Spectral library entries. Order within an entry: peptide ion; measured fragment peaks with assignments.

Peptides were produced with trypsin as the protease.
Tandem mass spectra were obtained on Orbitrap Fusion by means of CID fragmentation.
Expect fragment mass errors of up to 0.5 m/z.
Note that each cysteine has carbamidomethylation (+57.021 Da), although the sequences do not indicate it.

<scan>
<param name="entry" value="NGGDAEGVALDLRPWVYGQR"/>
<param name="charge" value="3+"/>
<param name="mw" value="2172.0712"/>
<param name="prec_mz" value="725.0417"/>
<MZ>327.09 331.05 344.13 397.29 398.24 438.13 509.21 527.23 528.18 531.53 544.19 584.24 588.14 588.97 593.45 635.12 645.60 649.69 661.93 665.18 674.86 682.27 683.25 684.31 687.23 691.03 700.32 701.60 702.48 707.97 708.80 709.82 713.53 714.14 715.33 737.68 738.47 749.77 750.49 787.23 788.23 810.70 814.50 815.73 816.60 839.51 864.05 871.08 880.25 881.11 885.58 905.44 906.52 915.81 916.59 930.14 973.23 974.01 1001.80 1002.52 1003.13 1030.29 1035.31 1036.10</MZ>
<RelativeIntensity>4 4 8 5 10 4 5 9 5 6 9 4 41 8 7 7 16 5 7 4 7 4 8 4 4 4 8 9 16 12 4 4 25 12 5 60 14 7 7 12 8 5 11 100 31 4 8 6 59 22 5 13 9 44 14 15 15 16 21 6 4 8 17 6</RelativeIntensity>
<annotation>"b4-NH3" "" "b4" "" "" "" "" "b6-NH3" "" "" "b6" "b7-NH3" "y9++" "" "" "" "y10++" "" "" "" "" "b8-H2O" "b14++ or b8-NH3" "" "" "" "b8" "" "" "" "" "" "" "" "" "y12++" "" "" "" "y13++" "" "" "" "y14++" "" "" "" "" "y15++" "" "" "y7" "y7 isotope" "y16++" "" "" "y17++" "" "y18++" "" "" "y19++" "" ""</annotation>
</scan>
ID confidence: 99%

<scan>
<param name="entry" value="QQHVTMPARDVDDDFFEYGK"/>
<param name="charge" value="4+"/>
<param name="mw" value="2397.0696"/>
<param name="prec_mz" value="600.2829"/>
<MZ>279.89 288.85 322.31 345.40 354.34 367.28 395.90 442.94 478.33 493.09 496.30 497.50 498.49 531.19 537.25 558.68 559.33 570.97 576.31 577.15 578.27 579.72 582.34 583.36 584.42 585.85 586.90 587.77 590.71 591.68 614.33 643.35 644.34 645.32 672.49 681.12 690.37 707.37 708.42 725.36 738.95 788.16 788.91 790.40 791.41 794.80 796.22 796.87 797.48 805.12 806.11 828.66 837.65 838.57 839.42 869.79 870.61 878.64 879.55 884.38 903.14 903.97 905.29 954.01</MZ>
<RelativeIntensity>7 8 14 7 13 15 13 7 6 4 39 15 11 15 22 41 17 10 10 16 7 6 4 6 4 5 7 5 4 50 5 74 29 6 4 7 5 5 7 11 9 5 7 12 8 34 54 31 18 80 21 6 100 32 5 24 15 34 15 5 13 7 4 6</RelativeIntensity>
<annotation>"" "" "y5++" "" "" "y3" "y6++" "" "y4-H2O" "" "y4" "" "" "" "b14+++" "y14+++" "" "" "b5-H2O" "" "" "" "" "" "" "" "" "" "" "" "" "y5" "y5 isotope" "" "" "" "" "b6-H2O" "b6-NH3" "b6" "" "" "y13++" "y6" "y6 isotope" "" "" "" "" "b14++" "" "" "y14++" "" "" "" "" "b15++" "" "" "y15++" "" "" ""</annotation>
</scan>
ID confidence: 99%

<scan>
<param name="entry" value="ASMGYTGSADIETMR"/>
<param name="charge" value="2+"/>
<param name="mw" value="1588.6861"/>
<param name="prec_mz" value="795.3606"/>
<MZ>360.17 407.30 448.29 510.24 536.37 537.34 545.49 575.15 576.22 593.28 594.32 611.12 632.52 650.49 669.60 674.94 681.99 689.60 691.53 693.48 695.36 708.03 709.20 716.43 734.32 738.42 739.54 755.57 759.39 760.79 764.37 765.31 768.29 769.25 773.73 775.65 777.30 778.15 779.16 780.46 784.68 785.62 786.61 787.27 835.37 836.49 904.33 922.60 923.49 924.43 979.43 980.45 981.51 1048.41 1071.16 1080.57 1081.46 1082.46 1106.46 1127.64 1243.63 1300.80 1301.60 1348.62</MZ>
<RelativeIntensity>17 25 24 22 63 14 18 23 15 25 15 27 14 38 17 31 14 16 16 22 14 16 15 99 16 22 35 27 16 30 65 33 14 15 17 16 51 73 47 20 18 32 88 32 25 24 24 14 21 19 78 87 16 24 20 100 89 32 14 18 19 20 22 15</RelativeIntensity>
<annotation>"" "y3" "" "b5" "y4" "y4 isotope" "" "" "" "b6-H2O" "" "b6" "" "" "" "" "" "" "" "" "" "" "" "y13++" "" "" "" "" "" "" "y6" "y6 isotope" "" "" "" "" "" "" "" "" "" "" "precursor-H2O++" "precursor-NH3++" "y7" "" "" "y8" "b10-H2O" "" "y9" "" "" "" "" "y10" "" "" "" "" "y11" "y12" "" ""</annotation>
</scan>
ID confidence: 99%

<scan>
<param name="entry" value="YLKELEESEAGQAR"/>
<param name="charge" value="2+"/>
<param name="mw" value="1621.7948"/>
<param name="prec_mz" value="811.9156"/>
<MZ>283.03 371.43 372.94 405.23 444.06 474.20 502.16 553.04 557.20 610.26 612.21 616.29 624.68 631.46 658.86 662.57 665.44 673.17 673.78 680.40 691.48 695.11 698.37 713.36 718.48 719.39 725.08 738.23 755.03 759.26 759.97 769.55 772.05 775.99 779.70 781.47 790.09 791.00 794.33 800.46 801.35 802.82 847.53 907.80 908.88 911.39 938.47 972.80 976.48 993.85 1029.41 1035.31 1071.34 1084.40 1089.54 1136.17 1147.47 1201.78 1209.67 1219.38 1224.63 1347.74 1379.34 1430.48</MZ>
<RelativeIntensity>13 18 12 27 17 26 39 22 13 13 13 12 28 31 38 19 44 12 36 24 26 16 20 100 22 34 13 16 33 24 13 17 32 38 49 18 19 26 39 23 13 43 43 20 17 12 23 26 82 21 14 14 19 19 48 17 17 14 12 24 17 14 14 16</RelativeIntensity>
<annotation>"" "" "" "b3" "" "" "y5" "" "" "" "" "" "" "y6" "" "" "" "" "y12++" "" "" "" "" "" "y7" "" "b13++" "" "" "b6-NH3" "" "" "" "" "" "" "" "" "" "" "" "precursor-H2O++" "y8" "" "" "" "" "" "y9" "" "" "" "" "" "y10" "" "" "" "" "" "" "" "" ""</annotation>
</scan>
ID confidence: 99%

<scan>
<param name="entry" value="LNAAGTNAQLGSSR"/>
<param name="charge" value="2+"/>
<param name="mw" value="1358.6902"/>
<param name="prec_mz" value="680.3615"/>
<MZ>228.16 246.16 299.17 406.28 495.79 501.08 507.85 510.52 513.39 514.35 515.55 519.27 543.25 548.66 557.41 566.91 574.47 584.60 598.51 607.00 612.37 613.41 614.42 624.15 638.86 639.53 647.99 648.95 653.42 654.34 656.13 657.24 661.56 662.55 663.48 664.66 671.14 671.99 672.93 718.36 746.37 747.36 748.43 757.35 758.36 782.45 832.40 833.40 845.42 846.41 847.39 859.48 933.48 954.52 990.51 991.58 1061.52 1113.50 1114.60 1116.52 1117.44 1133.61 1212.65 1213.68</MZ>
<RelativeIntensity>2 2 4 9 2 3 2 2 11 6 3 6 2 3 6 9 2 2 3 3 12 10 3 2 7 24 100 13 3 3 3 2 4 17 10 3 89 29 2 4 6 8 3 4 2 2 5 2 6 7 5 4 2 3 12 5 5 3 2 2 2 2 3 2</RelativeIntensity>
<annotation>"b2" "" "b3" "y4" "" "" "" "" "" "" "" "y5" "" "" "" "y12++" "" "" "" "" "" "" "" "" "" "" "" "" "" "" "" "" "" "" "" "" "precursor-H2O++" "" "" "y7" "" "" "" "" "" "" "y8" "y8 isotope" "" "" "" "" "y9" "b10" "y10" "y10 isotope" "y11" "" "" "" "" "" "" ""</annotation>
</scan>
ID confidence: 99%